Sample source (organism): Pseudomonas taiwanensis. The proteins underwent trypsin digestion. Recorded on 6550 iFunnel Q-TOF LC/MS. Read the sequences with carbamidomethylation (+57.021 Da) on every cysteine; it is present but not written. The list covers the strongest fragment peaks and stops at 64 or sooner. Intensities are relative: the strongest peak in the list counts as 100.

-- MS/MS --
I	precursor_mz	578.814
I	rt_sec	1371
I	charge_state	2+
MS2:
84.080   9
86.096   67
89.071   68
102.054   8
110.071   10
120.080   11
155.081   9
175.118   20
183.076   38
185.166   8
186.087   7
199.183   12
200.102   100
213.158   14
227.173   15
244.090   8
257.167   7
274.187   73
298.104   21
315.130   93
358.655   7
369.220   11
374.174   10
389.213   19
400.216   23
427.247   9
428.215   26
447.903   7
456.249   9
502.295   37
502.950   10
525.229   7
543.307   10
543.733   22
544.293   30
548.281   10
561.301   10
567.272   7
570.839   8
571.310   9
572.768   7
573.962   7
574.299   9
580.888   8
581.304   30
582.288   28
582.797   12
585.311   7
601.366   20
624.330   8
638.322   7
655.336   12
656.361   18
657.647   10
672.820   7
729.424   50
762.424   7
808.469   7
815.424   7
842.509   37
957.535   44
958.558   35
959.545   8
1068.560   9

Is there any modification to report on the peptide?
No reportable modification.

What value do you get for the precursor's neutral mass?
By the relation M = (m/z − 1.00728) × 2, M is 1155.613 Da.

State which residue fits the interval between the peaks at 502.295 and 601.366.
The gap equals 99.071 and corresponds to valine (V), which has a residue mass of 99.068.

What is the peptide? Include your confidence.
AQDIQVIDVR
Estimated confidence: 99%
Other contenders: n/a

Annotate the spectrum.
| m/z | ion |
|---|---|
| 175.12 | y1+ +R |
| 274.19 | y2+ +V |
| 389.21 | y3+ +D |
| 502.30 | y4+ +I |
| 601.37 | y5+ +V |
| 729.42 | y6+ +Q |
| 842.51 | y7+ +I |
| 957.54 | y8+ +D |
| 200.10 | b2+ +AQ |
| 315.13 | b3+ +D |
| 428.22 | b4+ +I |
| 655.34 | b6+ +QV |
| 1068.56 | y9-NH3+ |
| 183.08 | b2-NH3+ |
| 298.10 | b3-NH3+ |
| 400.22 | a4+ |
| 185.17 | int. VI-CO |
| 213.16 | int. VI |
| 244.09 | int. QD |
| 86.10 | immonium L/I |

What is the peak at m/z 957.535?
That peak, m/z 957.535, is y8+: the last 8 residues (DIQVIDVR), charge 1+.

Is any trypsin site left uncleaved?
None were missed.

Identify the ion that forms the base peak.
The signal at m/z 200.102 is annotated b2+: the first 2 residues (AQ), charge 1+.